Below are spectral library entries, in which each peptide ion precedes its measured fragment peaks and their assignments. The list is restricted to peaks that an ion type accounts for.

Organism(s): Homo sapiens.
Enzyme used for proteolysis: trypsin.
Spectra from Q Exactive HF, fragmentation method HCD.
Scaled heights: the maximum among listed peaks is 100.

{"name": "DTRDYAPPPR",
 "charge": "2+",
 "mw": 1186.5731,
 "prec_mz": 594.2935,
 "peakList": [[158.093,3,"y1-NH3"],[175.120,16,"y1"],[352.198,3,"y3-NH3"],[410.185,4,"b7²⁺"],[449.252,4,"y4-NH3"],[466.282,10,"y4"],[536.781,100,"y9²⁺"],[700.379,8,"y6"],[722.315,9,"b6"],[815.407,4,"y7"]]}
Certainty: high

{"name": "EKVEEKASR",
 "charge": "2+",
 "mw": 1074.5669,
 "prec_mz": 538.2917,
 "peakList": [[84.082,25,"immonium K-NH3"],[102.055,6,"a1"],[175.120,43,"y1"],[228.172,10,"internal KV"],[240.135,49,"b2-H2O"],[258.146,11,"b2"],[262.151,12,"y2"],[333.189,8,"y3"],[339.205,7,"b3-H2O"],[357.214,16,"b3"],[409.725,16,"y7²⁺"],[461.288,15,"y4"],[473.766,13,"y8²⁺"],[529.285,100,"precursor-H2O²⁺"],[590.325,18,"y5"],[719.371,47,"y6"],[818.438,57,"y7"]]}
Certainty: high